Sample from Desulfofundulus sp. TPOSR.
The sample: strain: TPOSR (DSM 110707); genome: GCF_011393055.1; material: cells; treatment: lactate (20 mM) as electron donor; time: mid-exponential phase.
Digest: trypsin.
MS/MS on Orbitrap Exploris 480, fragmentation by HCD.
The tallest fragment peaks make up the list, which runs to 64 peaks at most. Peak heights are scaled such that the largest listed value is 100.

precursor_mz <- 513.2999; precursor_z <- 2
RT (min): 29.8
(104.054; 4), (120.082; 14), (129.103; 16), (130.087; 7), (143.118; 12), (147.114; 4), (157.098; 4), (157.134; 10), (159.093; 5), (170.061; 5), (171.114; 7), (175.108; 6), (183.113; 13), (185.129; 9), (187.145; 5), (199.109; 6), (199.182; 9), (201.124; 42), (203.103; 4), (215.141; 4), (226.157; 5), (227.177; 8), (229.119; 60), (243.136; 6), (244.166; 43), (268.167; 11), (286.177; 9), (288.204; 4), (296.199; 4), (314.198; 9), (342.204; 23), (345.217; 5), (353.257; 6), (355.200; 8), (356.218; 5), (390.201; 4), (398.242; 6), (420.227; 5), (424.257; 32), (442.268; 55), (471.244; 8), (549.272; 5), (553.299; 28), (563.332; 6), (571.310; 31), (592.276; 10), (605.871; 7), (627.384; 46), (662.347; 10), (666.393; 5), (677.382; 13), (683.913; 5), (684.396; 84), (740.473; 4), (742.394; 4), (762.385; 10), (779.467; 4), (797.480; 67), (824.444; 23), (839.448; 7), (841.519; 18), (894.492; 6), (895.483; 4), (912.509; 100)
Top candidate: IDILEPTPK, firm
Modifications: none | Molecular formula: C47H80N10O15 | Share of listed intensity explained: 67% | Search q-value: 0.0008 | Precursor neutral mass: 1024.585 Da | Order not fixed by the main ion series: none
Interpreted peaks:
147.114  y1
244.166  y2
345.217  y3
442.268  y4
571.310  y5
684.396  y6
797.480  y7
912.509  y8
229.119  b2
342.204  b3
129.103  y1-H2O
130.087  y1-NH3
226.157  y2-H2O
424.257  y4-H2O
553.299  y5-H2O
779.467  y7-H2O
894.492  y8-H2O
895.483  y8-NH3
201.124  a2
171.114  internal PT-CO
199.109  internal PT
199.182  internal IL-CO
215.141  internal LE-CO
227.177  internal IL
243.136  internal LE
356.218  internal ILE
471.244  internal DILE